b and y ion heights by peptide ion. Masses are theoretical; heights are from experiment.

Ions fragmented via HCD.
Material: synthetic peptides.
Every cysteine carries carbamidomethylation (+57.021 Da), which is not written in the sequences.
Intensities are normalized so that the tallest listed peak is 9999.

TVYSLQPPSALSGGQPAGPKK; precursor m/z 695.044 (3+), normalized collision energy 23
696.386 ... 9999 [y15++]
942.005 ... 5200 [y19++]
860.473 ... 2199 [y18++]
201.123 ... 2099 [b2+]
760.415 ... 1700 [y16++]
816.957 ... 1000 [y17++]
364.187 ... 600 [b3+]
692.361 ... 400 [b6+]
1391.764 ... 400 [y15+]
451.219 ... 300 [b4+]
564.303 ... 200 [b5+]
597.372 ... 200 [y6+]
647.859 ... 200 [y14++]
926.505 ... 100 [y10+]

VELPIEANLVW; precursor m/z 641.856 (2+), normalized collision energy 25
205.097 ... 9999 [y1+]
979.546 ... 5698 [b9+]
866.462 ... 4099 [b8+]
1078.614 ... 3401 [b10+]
229.118 ... 2600 [b2+]
304.166 ... 1899 [y2+]
342.202 ... 1300 [b3+]
681.382 ... 1000 [b6+]
941.509 ... 900 [y8+]
752.419 ... 800 [b7+]
552.339 ... 500 [b5+]

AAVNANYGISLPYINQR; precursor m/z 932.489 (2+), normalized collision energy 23
790.421 ... 9999 [y6+]
990.537 ... 5497 [y8+]
1160.642 ... 3601 [y10+]
417.220 ... 1999 [y3+]
874.442 ... 1800 [b9+]
903.505 ... 1800 [y7+]
704.336 ... 1600 [b7+]
1074.558 ... 1200 [b11+]
1323.706 ... 1200 [y11+]
427.230 ... 900 [b5+]
1437.749 ... 900 [y12+]
541.273 ... 700 [b6+]
961.474 ... 700 [b10+]
1103.621 ... 700 [y9+]
530.305 ... 600 [y4+]
356.193 ... 500 [b4+]
811.918 ... 500 [y14++]
303.178 ... 400 [y2+]
761.358 ... 400 [b8+]
175.119 ... 300 [y1+]
693.368 ... 300 [y5+]
861.452 ... 300 [y15++]
1447.758 ... 300 [b14+]
1508.786 ... 300 [y13+]
242.150 ... 200 [b3+]
754.896 ... 100 [y13++]

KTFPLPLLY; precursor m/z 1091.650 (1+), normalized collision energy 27
587.355 ... 9999 [b5+]
910.576 ... 8500 [b8+]
505.302 ... 7997 [y4+]
715.439 ... 7797 [y6+]
797.492 ... 3899 [b7+]
862.507 ... 3200 [y7+]
295.165 ... 800 [y2+]
377.218 ... 600 [b3+]
684.408 ... 600 [b6+]
618.386 ... 500 [y5+]
963.555 ... 400 [y8+]
474.271 ... 300 [b4+]

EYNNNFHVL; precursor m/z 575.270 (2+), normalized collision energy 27
857.426 ... 9999 [y7+]
515.298 ... 4899 [y4+]
743.383 ... 4899 [y6+]
368.229 ... 4799 [y3+]
629.341 ... 4799 [y5+]
293.113 ... 1800 [b2+]
429.217 ... 1800 [y7++]
231.170 ... 1700 [y2+]
132.102 ... 1600 [y1+]
510.749 ... 1200 [y8++]
919.369 ... 600 [b7+]

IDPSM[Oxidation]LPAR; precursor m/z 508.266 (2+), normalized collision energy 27
394.210 ... 9999 [y7++]
787.413 ... 2099 [y7+]
229.118 ... 900 [b2+]
451.724 ... 800 [y8++]
690.360 ... 600 [y6+]
343.209 ... 400 [y3+]
902.440 ... 400 [y8+]
456.293 ... 300 [y4+]
603.328 ... 300 [y5+]

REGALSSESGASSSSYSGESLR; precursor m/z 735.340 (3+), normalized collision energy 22
648.331 ... 9999 [y6+]
898.427 ... 7900 [y8+]
811.394 ... 7797 [y7+]
985.458 ... 7099 [y9+]
523.249 ... 6899 [b11++]
917.432 ... 6699 [b9+]
561.299 ... 6298 [y5+]
566.765 ... 5297 [b12++]
1072.491 ... 4699 [y10+]
1159.523 ... 4599 [y11+]
1045.491 ... 4399 [b11+]
974.454 ... 3999 [b10+]
830.400 ... 3899 [b8+]
375.235 ... 2300 [y3+]
487.731 ... 2199 [b10++]
527.294 ... 2199 [b5+]
580.265 ... 1999 [y11++]
822.361 ... 1800 [b17++]
1132.523 ... 1800 [b12+]
610.281 ... 1700 [b13++]
614.326 ... 1300 [b6+]
697.313 ... 1100 [b15++]
175.119 ... 1000 [y1+]
504.278 ... 1000 [y4+]
536.749 ... 1000 [y10++]
701.358 ... 1000 [b7+]
459.220 ... 800 [b9++]
653.797 ... 800 [b14++]
778.845 ... 800 [b16++]
1219.555 ... 800 [b13+]
493.233 ... 700 [y9++]
644.294 ... 700 [y13++]
915.393 ... 700 [b19++]
288.203 ... 600 [y2+]
406.201 ... 600 [y7++]
687.810 ... 600 [y14++]
414.210 ... 500 [b4+]
1230.560 ... 500 [y12+]
1287.581 ... 500 [y13+]
615.784 ... 400 [y12++]
752.332 ... 400 [y15++]
415.704 ... 300 [b8++]
449.717 ... 300 [y8++]
1306.587 ... 300 [b14+]
1374.613 ... 300 [y14+]
1393.619 ... 300 [b15+]
286.151 ... 200 [b2+]
795.848 ... 200 [y16++]
839.364 ... 200 [y17++]
850.872 ... 200 [b18++]
958.909 ... 100 [b20++]

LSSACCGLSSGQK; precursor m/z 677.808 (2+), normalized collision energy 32
836.393 ... 9999 [y8+]
996.424 ... 9501 [y9+]
676.362 ... 7997 [y7+]
506.257 ... 6401 [y5+]
1154.493 ... 5800 [y11+]
498.716 ... 4799 [y9++]
1067.461 ... 4799 [y10+]
1241.525 ... 3701 [y12+]
419.225 ... 3401 [y4+]
201.123 ... 3000 [b2+]
332.193 ... 1800 [y3+]
147.113 ... 1300 [y1+]
619.341 ... 1300 [y6+]
534.234 ... 800 [y10++]
288.155 ... 700 [b3+]
577.750 ... 600 [y11++]
359.193 ... 400 [b4+]
621.266 ... 400 [y12++]
275.171 ... 200 [y2+]
519.223 ... 200 [b5+]

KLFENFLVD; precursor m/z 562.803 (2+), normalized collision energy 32
779.409 ... 9999 [b6+]
892.493 ... 6699 [b7+]
233.113 ... 4199 [y2+]
632.340 ... 3300 [b5+]
134.045 ... 2099 [y1+]
518.297 ... 700 [b4+]
389.255 ... 500 [b3+]
390.208 ... 400 [b6++]
991.561 ... 400 [b8+]
242.186 ... 200 [b2+]
316.674 ... 200 [b5++]

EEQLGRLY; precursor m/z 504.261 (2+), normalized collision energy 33
508.288 ... 9999 [y4+]
621.372 ... 5698 [y5+]
749.430 ... 3300 [y6+]
182.081 ... 1400 [y1+]
259.092 ... 600 [b2+]
295.165 ... 600 [y2+]
451.266 ... 600 [y3+]
387.151 ... 400 [b3+]
713.358 ... 300 [b6+]
878.473 ... 200 [y7+]
311.190 ... 100 [y5++]
357.182 ... 100 [b6++]
826.442 ... 100 [b7+]

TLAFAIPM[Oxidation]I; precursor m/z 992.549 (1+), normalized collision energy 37
376.190 ... 9999 [y3+]
286.176 ... 5497 [b3+]
215.139 ... 5297 [b2+]
279.137 ... 4099 [y2+]
433.245 ... 1300 [b4+]
504.282 ... 800 [b5+]
489.274 ... 200 [y4+]